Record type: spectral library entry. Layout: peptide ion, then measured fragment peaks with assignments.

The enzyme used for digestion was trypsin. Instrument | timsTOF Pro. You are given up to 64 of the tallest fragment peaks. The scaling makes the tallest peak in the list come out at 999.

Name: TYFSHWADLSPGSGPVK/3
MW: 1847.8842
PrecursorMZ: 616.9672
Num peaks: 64
299.134 75 internal PGSG
324.143 83 internal HW
343.234 45 y3
355.701 64 y8-H2O^2
365.987 63
368.192 49
372.170 135
383.219 60
386.163 51
401.260 47
411.176 60 internal SHW
423.847 48
430.882 58
440.232 45
449.386 70
467.261 99
476.903 51
477.246 80
487.292 172 y5
491.262 60
493.275 77
495.193 50
496.049 55
505.729 57
510.206 81 internal HWAD
510.227 45
511.215 57
530.252 48
535.228 61 internal YFSH
536.712 63
544.306 370 y6
549.183 50
552.947 54
585.715 58
597.240 229
600.354 86
608.261 105
619.286 63
625.354 48
636.270 97 b5
641.362 999 y7
644.290 57 b11-H2O^2
654.294 47
657.834 54
684.422 46
687.273 52
691.325 56
700.265 63
703.814 63
728.392 246 y8
732.296 88
744.310 334
767.372 64
784.902 49
793.894 50
823.359 64
839.372 54
841.474 63 y9
893.387 57 b7
926.410 131
1008.415 316 b8
1019.351 46
1027.538 186 y11
1121.512 95 b9
Confidence: secure

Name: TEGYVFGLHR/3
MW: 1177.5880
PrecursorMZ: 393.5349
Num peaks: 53
245.140 73
252.145 134
276.169 108
280.176 136
288.119 266 b3
288.136 99
291.188 115
295.154 474 y2-NH3
296.172 140
308.172 140 internal GLH
312.179 102 y2
318.179 95 internal FGL
326.201 108
330.115 158
331.175 89
331.632 238
339.190 132
344.125 218
358.152 125
370.604 214
390.225 218
417.261 45
422.248 153
423.184 61
424.252 571
430.214 117
430.240 71
441.119 106
455.161 201
455.234 140
465.255 251 y4-NH3
475.238 123
482.283 873 y4
483.707 73
495.015 76
495.305 141
506.251 117
554.310 121
559.186 141
570.319 61
577.300 61
595.320 89
612.324 260 y5-NH3
629.350 999 y5
630.434 97
633.237 33
671.050 35
728.416 528 y6
728.435 63
728.456 102
730.411 186
761.384 89
949.530 91
Confidence: secure